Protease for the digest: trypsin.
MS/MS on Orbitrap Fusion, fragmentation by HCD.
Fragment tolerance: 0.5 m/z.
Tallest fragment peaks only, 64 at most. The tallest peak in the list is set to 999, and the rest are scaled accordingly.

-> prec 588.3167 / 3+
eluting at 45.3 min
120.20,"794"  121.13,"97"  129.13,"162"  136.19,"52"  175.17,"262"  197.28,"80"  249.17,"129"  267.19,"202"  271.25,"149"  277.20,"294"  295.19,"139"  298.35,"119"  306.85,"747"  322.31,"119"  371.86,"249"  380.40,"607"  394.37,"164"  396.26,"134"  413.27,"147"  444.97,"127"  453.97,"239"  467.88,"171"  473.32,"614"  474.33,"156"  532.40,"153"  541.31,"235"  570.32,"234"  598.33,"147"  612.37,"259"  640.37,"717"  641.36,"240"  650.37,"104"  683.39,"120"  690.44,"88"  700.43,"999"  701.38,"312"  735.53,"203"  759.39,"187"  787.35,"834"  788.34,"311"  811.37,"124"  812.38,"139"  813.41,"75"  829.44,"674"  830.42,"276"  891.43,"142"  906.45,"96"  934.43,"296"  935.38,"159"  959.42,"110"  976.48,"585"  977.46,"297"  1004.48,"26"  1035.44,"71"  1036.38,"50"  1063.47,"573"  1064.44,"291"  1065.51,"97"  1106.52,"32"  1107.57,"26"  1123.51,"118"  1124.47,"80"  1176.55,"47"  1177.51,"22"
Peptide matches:
#1 AGQRQVFFELNGQLR [high, 99%]
Modifications: none | Elemental formula: C78H123N25O22 | Precursor error: +0.5 ppm | Explained intensity: 68% | Cleavages seen: 10 of 14 | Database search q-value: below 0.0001 | Precursor neutral mass: 1761.928 Da | Residues the ladder does not order: A1-G2, Q3-R4, G12-L14
Peak assignments:
- 120.20: imm(F)
- 129.13: b2
- 175.17: y1
- 271.25: b5++ or y2-NH3
- 394.37: b7++
- 396.26: b4-NH3
- 413.27: b4
- 467.88: b8++
- 473.32: y4
- 474.33: y4 iso1
- 532.40: b9++
- 541.31: b5
- 570.32: y5-NH3
- 640.37: b6
- 641.36: b6 iso1
- 683.39: y6-NH3
- 700.43: y6
- 701.38: y6 iso1
- 787.35: b7
- 788.34: b7 iso1
- 812.38: y7-NH3
- 813.41: y7-NH3 iso1
- 829.44: y7
- 830.42: y7 iso1
- 934.43: b8
- 935.38: b8 iso1
- 976.48: y8
- 977.46: y8 iso1
- 1063.47: b9
- 1064.44: b9 iso1
- 1106.52: y9-NH3
- 1107.57: y9-NH3 iso1
- 1123.51: y9
- 1124.47: y9 iso1
- 1176.55: b10
- 1177.51: b10 iso1